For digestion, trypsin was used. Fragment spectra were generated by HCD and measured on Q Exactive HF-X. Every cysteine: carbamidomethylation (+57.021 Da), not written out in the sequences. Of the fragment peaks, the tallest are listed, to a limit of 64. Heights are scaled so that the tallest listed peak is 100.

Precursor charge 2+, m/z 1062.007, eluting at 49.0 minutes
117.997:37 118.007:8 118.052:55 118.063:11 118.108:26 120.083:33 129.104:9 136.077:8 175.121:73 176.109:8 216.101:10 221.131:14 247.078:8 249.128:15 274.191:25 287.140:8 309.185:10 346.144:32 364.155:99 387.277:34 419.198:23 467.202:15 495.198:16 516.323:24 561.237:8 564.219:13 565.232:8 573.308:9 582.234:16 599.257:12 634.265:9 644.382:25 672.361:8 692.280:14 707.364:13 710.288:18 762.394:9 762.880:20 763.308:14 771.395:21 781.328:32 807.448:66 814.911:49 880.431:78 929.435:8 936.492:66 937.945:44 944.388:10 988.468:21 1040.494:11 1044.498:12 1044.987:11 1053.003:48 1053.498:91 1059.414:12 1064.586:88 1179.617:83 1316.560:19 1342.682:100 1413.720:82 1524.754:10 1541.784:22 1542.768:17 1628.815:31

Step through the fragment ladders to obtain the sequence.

The precursor ion (m/z 1062.007, charge 2+) has a neutral mass of 2121.999 Da.

y series, read from the C-terminus, beginning at water plus a proton (19.018):
y1 175.121: +156.103 = R
y2 274.191: +99.070 = V
y3 387.277: +113.086 = L/I
y4 516.323: +129.046 = E
y5 644.382: +128.059 = Q
y6 807.448: +163.066 = Y
y7 936.492: +129.044 = E
y8 1064.586: +128.094 = K
y9 1179.617: +115.031 = D
y10 1342.682: +163.065 = Y
y11 1413.720: +71.038 = A
y12 1541.784: +128.064 = Q
y13 1628.815: +87.031 = S
Delta (MH+ - last y): 494.19 = an unassigned stretch

b series, read from the N-terminus, starting from a proton (1.007):
b2 249.128: +248.121 = a gap consistent with F + T
b3 364.155: +115.027 = D
b4 495.198: +131.043 = M
b5 582.234: +87.036 = S
b6 710.288: +128.054 = Q
b7 781.328: +71.040 = A
b8 944.388: +163.060 = Y
b9 1059.414: +115.026 = D
b11 1316.560: +257.146 = a gap consistent with E + K, or R + T

Combined: <248.121>DMSQAYDKEYQELVR. These steps give only the mass of each gap. L stands for leucine or isoleucine, which have the same mass.

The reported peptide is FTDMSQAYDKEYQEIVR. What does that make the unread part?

248.121: FT, 248.116 by calculation
Its calculated mass is 2121.968 Da, and the precursor gives 2121.999.

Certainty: firm
What each peak is: 120.083 [F immonium] | 136.077 [Y immonium] | 175.121 [y1+] | 216.101 [internal SQ] | 221.131 [a2+] | 247.078 [internal DM] | 249.128 [b2+] | 274.191 [y2+] | 287.140 [internal SQA] | 346.144 [b3-H2O+] | 364.155 [b3+] | 387.277 [y3+] | 467.202 [a4+] | 495.198 [b4+] | 516.323 [y4+] | 564.219 [b5-H2O+] | 582.234 [b5+] | 644.382 [y5+] | 692.280 [b6-H2O+] | 707.364 [y11++] | 710.288 [b6+] | 762.394 [y12-H2O++] | 762.880 [y12-NH3++] | 771.395 [y12++] | 781.328 [b7+] | 807.448 [y6+] | 814.911 [y13++] | 880.431 [y14++] | 929.435 [y15-NH3++] | 936.492 [y7+] | 937.945 [y15++] | 944.388 [b8+] | 988.468 [y16++] | 1053.003 [precursor-H2O++] | 1053.498 [precursor-NH3++] | 1059.414 [b9+] | 1064.586 [y8+] | 1179.617 [y9+] | 1316.560 [b11+] | 1342.682 [y10+] | 1413.720 [y11+] | 1524.754 [y12-NH3+] | 1541.784 [y12+] | 1628.815 [y13+]